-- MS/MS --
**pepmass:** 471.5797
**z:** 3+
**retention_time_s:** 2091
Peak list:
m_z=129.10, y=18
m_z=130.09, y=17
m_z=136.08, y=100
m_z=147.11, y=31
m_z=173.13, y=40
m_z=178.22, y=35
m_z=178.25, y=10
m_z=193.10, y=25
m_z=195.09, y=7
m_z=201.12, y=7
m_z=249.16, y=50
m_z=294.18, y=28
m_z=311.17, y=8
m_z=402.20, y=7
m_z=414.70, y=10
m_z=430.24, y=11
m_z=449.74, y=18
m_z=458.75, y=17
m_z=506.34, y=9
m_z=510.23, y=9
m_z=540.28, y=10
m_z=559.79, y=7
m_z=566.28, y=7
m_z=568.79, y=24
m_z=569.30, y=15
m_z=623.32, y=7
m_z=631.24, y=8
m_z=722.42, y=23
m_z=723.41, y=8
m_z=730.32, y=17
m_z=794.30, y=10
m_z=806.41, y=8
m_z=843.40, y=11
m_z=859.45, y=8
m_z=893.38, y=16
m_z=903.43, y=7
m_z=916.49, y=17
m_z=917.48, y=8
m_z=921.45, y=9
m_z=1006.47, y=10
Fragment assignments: 136.08 = imm(Y); 249.16 = a2; 147.11 = y1; 294.18 = y2; 568.79 = y10²⁺; 722.42 = y6; 129.10 = y1-H2O; 449.74 = y8-H2O²⁺; 130.09 = y1-NH3; 916.49 = y8; 458.75 = y8²⁺; 430.24 = y7²⁺; 1006.47 = b9; 540.28 = y9²⁺; 506.34 = y4; 859.45 = y7; 195.09 = internal GH; 559.79 = y10-H2O²⁺
Peptide call: LYGYGHTDVLFK, 0.99
Formula: C68H97N15O18
Precursor mass error: +2.6 ppm
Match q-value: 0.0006
From protein: Uncharacterized protein (I4F81_012801, A0ACC3CK76)
Precursor neutral mass: 1411.717 Da
Order not fixed by the main ion series: L1-Y2, T7-D8

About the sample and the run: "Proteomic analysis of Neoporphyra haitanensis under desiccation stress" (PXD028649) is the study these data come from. The sample material stems from Pyropia haitanensis. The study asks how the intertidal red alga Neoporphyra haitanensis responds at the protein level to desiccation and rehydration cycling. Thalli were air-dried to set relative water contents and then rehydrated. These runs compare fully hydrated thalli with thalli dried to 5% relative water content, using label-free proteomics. Recorded for this sample: material: thalli; treatment: desiccation to 5% relative water content. Peptides were generated by digestion with trypsin. Fragmentation by HCD; spectra measured on Orbitrap Fusion Lumos.